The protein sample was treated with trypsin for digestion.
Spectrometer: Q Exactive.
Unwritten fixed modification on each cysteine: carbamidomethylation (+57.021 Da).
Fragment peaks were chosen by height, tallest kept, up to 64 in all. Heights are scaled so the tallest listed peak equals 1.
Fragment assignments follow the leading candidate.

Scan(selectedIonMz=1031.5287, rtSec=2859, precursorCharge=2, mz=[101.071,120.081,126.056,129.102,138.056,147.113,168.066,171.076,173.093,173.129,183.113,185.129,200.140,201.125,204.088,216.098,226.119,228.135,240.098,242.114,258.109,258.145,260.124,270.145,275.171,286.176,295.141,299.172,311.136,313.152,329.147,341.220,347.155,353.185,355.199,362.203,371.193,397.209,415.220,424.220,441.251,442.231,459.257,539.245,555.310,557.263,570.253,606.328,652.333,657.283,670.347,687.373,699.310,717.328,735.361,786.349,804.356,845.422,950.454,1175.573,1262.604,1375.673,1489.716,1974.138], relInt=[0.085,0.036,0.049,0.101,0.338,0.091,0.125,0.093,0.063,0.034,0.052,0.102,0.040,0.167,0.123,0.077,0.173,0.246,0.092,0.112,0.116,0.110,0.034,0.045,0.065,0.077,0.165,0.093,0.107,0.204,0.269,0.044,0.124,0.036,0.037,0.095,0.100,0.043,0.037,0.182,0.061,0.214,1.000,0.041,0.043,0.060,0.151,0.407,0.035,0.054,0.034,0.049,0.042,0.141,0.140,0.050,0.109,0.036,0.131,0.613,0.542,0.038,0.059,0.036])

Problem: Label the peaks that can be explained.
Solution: y1 +K = 147.113; y2 +Q = 275.171; y3 +S = 362.203; y4 +P = 459.257; y5 +F = 606.328; y6 +E = 735.361; y8 +SQ = 950.454; y10 +PQ = 1175.573; y11 +S = 1262.604; y12 +I = 1375.673; y13 +N = 1489.716; b2 +LS = 201.125; b7 = 687.373; y1-18 = 129.102; y2-17 = 258.145; y4-18 = 441.251; y7-18 = 845.422; b2-18 = 183.113; b3-18 = 270.145; b4-18 = 371.193; b5-18 = 442.231; b6-18 = 555.310; b7-17 = 670.347; a2 = 173.129; internal-TA = 173.093; internal-AL = 185.129; internal-LN-28 = 200.140; internal-QS = 216.098; internal-PQ = 226.119; internal-LN = 228.135; internal-QE-18 = 240.098; internal-STA-18 = 242.114; internal-QE = 258.109; internal-STA = 260.124; internal-TAL = 286.176; internal-SPQ-18 = 295.141; internal-ALN = 299.172; internal-SPQ = 313.152; internal-LNI = 341.220; internal-SSTA = 347.155; internal-PQSQE = 570.253; imm(Q) = 101.071; imm(F) = 120.081

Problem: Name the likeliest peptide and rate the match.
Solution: LSSTALNISPQSQEFPSQK
ID confidence: 99%

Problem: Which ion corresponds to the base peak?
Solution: It is y4 at m/z 459.257: the last 4 residues (PSQK), charge 1+.

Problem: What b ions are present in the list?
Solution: b2 and b7.